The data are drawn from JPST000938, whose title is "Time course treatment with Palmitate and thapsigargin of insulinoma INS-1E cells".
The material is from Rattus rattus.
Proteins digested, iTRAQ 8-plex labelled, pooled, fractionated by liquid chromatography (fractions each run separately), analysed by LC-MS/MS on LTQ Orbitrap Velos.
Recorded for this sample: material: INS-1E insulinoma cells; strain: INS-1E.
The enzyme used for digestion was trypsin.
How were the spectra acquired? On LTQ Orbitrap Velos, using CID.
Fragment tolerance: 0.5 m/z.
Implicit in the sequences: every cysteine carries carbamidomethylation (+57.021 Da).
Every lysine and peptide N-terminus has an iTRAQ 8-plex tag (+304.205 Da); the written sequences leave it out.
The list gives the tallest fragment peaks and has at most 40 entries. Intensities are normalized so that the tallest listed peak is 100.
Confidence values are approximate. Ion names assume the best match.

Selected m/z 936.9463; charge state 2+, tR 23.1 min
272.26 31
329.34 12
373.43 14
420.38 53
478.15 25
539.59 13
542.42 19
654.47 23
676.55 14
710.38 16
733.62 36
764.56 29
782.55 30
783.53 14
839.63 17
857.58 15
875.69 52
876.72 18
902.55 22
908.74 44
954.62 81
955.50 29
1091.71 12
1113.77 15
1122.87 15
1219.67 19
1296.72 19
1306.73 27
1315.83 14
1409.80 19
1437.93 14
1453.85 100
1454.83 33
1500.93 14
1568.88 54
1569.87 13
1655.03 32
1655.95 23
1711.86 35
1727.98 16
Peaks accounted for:
* 272.26 = y2
* 373.43 = y3
* 733.62 = y7
* 1091.71 = y11
* 1219.67 = y12
* 1306.73 = y13
* 1453.85 = y14
* 420.38 = b1
* 654.47 = b3
* 782.55 = b4
* 839.63 = b5
* 954.62 = b6
* 1500.93 = b12
* 542.42 = y5-NH3
* 902.55 = y9-NH3
* 764.56 = b4-H2O
* 1296.72 = b10-H2O
* 539.59 = a2
* 783.53 = b4 iso1
* 955.50 = b6 iso1
* 1454.83 = y14 iso1
Sequence: DFSQGDSVSSGETPR (99%)
Formula: C70[13C]7H121N22[15N]O31
Calculated monoisotopic mass: 1871.8804 Da
Mass error: -1.3 ppm
Intensity explained: 59%
Bonds covered: 9 of 14
Order not fixed by the main ion series: S7-V8, S9-E12, P14-R15